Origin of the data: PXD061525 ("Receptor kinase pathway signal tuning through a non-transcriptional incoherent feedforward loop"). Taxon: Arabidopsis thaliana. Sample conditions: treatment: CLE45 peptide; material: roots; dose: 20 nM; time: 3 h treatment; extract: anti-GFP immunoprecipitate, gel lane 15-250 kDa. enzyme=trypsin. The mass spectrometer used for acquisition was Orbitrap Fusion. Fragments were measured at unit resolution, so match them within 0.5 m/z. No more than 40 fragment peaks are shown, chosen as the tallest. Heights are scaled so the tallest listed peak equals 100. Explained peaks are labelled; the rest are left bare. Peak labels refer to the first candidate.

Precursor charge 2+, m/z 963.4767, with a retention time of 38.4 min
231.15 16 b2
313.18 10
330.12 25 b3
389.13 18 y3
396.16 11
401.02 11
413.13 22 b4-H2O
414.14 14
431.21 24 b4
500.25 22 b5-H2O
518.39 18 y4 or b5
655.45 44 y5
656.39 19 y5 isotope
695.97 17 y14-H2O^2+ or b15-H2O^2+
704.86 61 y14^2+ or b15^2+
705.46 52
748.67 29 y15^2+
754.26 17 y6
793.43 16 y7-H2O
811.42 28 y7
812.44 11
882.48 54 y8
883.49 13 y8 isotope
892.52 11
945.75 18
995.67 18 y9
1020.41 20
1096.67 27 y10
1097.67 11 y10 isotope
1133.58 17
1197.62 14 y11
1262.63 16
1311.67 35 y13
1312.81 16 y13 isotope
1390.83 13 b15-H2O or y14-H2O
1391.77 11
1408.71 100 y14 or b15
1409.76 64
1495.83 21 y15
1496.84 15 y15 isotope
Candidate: DDVTSPGGTTIAGVHELEK
Certainty: possible
Not ruled out: DDVTSPGGTTIAGVHEIEK (possible)
The sequence fits with Ile and with Leu.